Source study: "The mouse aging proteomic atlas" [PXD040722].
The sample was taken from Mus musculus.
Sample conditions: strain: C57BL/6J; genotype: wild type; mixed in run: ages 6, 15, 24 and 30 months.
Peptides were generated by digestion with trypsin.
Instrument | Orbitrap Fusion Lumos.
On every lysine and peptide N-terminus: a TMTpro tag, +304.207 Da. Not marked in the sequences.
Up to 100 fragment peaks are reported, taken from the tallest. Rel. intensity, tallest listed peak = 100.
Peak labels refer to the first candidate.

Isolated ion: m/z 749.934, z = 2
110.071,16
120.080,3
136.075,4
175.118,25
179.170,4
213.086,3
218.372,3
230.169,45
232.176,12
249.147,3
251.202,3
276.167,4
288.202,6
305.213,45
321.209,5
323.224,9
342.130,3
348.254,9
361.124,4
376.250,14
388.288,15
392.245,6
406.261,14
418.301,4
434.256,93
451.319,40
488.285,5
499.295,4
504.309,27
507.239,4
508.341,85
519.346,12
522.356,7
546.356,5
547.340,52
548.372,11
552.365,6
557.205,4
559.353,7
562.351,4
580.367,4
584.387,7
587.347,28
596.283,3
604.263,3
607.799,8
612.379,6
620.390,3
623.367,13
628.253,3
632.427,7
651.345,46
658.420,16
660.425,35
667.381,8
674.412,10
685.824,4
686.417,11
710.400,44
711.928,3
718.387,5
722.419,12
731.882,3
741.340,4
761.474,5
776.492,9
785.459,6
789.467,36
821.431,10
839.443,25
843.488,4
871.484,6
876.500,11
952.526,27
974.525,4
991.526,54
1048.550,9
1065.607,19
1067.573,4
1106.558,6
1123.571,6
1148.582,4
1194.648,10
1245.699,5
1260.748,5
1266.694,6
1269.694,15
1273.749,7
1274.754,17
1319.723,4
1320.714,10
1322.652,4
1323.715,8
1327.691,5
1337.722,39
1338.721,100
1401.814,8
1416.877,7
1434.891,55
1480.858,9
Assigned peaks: 451.319 is y1 +K, 508.341 is y2 +G, 623.367 is y3 +D, 710.400 is y4 +S, 839.443 is y5 +E, 952.526 is y6 +L, 1065.607 is y7 +I, 434.256 is b1 +E, 547.340 is b2 +I, 660.425 is b3 +L, 789.467 is b4 +E, 876.500 is b5 +S, 991.526 is b6 +D, 1048.550 is b7 +G, 821.431 is y5-H2O, 406.261 is a1, 519.346 is a2, 632.427 is a3, 761.474 is a4, 305.213 is whole tag
Candidate: EILESDGK 99%
Matched intensity: 43%
Bond coverage: 7 of 7
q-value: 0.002
From protein: PDZ and LIM domain protein 1 (Pdlim1, O70400)
Residues: 219-226
Protein's organism: Mus musculus
Neutral mass: 1497.853 Da